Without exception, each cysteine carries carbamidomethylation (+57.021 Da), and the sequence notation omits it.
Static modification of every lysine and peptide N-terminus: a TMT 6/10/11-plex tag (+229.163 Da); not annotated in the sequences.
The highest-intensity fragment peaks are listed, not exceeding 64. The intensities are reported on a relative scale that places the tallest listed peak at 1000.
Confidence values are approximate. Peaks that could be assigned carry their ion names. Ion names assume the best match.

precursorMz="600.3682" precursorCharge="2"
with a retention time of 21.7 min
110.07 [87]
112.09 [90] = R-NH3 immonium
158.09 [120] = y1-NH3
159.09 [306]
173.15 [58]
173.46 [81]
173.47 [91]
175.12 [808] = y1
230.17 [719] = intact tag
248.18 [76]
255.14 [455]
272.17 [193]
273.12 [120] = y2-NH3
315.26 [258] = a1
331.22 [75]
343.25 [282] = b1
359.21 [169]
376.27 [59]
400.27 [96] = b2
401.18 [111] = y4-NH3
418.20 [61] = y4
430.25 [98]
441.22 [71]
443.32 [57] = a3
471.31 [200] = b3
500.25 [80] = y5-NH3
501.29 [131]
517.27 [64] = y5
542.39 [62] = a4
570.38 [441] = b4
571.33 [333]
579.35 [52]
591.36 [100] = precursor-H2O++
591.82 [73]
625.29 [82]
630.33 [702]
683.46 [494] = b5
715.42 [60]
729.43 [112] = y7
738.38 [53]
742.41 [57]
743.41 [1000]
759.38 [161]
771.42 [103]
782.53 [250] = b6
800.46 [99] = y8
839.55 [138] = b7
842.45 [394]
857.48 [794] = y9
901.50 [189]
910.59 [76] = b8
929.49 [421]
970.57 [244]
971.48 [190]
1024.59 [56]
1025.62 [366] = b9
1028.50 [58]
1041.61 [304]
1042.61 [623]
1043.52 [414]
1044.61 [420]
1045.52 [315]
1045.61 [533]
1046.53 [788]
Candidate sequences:
#1 IGAVIVGADR (0.99)
Molecular formula: C50[13C]4H95N14[15N]O15
Error: -1.5 ppm
Cleavages seen: 9 of 9
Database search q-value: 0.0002
Source protein: Methylthioribose-1-phosphate isomerase (MRI1, G0RXR7)
Taxon: Chaetomium thermophilum
Precursor neutral mass: 1198.722 Da
Order not shown by the fragments: none
Looks chimeric with: EAAELWPR, 2+, precursor 600.83. Ions: 272.17 -> y2; 430.25 -> b2; 501.29 -> b3; 571.33 -> y4; 630.33 -> b4; 743.41 -> b5; 771.42 -> y6; 842.45 -> y7; 929.49 -> b6

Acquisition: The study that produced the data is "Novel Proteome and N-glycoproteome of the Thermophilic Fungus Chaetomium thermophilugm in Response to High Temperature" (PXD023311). The sample was taken from Thermochaetoides thermophila. For digestion, trypsin was used. Fragment spectra were generated by HCD and measured on Q Exactive Plus.